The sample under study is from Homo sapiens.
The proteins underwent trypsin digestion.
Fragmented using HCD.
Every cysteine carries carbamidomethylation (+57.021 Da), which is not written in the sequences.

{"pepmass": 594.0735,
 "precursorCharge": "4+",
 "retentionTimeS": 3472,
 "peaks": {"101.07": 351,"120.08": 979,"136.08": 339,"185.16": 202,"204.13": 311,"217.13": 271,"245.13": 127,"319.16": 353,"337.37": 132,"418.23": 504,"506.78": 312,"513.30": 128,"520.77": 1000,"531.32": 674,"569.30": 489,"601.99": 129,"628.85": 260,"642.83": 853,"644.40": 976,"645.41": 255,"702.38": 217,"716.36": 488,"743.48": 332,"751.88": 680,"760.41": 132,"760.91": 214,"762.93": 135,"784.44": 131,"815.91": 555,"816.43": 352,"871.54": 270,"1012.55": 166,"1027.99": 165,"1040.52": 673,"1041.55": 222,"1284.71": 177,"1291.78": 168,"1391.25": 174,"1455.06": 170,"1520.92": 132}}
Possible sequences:
#1 VDSHFRQGIPFFAQVLLVDGK - 99%
Molecular formula: C111H169N29O29
Monoisotopic mass: 2372.2641 Da
Precursor mass error: +0.3 ppm
Explained intensity: 68%
From protein: Pregnancy zone protein (PZP, P20742)
Organism: Homo sapiens
Neutral mass: 2372.265 Da
Peak identities: 101.07 -> imm. Q; 120.08 -> imm. F; 204.13 -> y2; 217.13 -> PF-28 internal; 245.13 -> PF internal; 319.16 -> y3; 418.23 -> y4; 513.30 -> y5-18; 520.77 -> b9^2; 531.32 -> y5; 569.30 -> b10^2; 642.83 -> b11^2; 644.40 -> y6; 716.36 -> b12^2; 751.88 -> b13^2; 815.91 -> b14^2; 871.54 -> y8; 1040.52 -> b9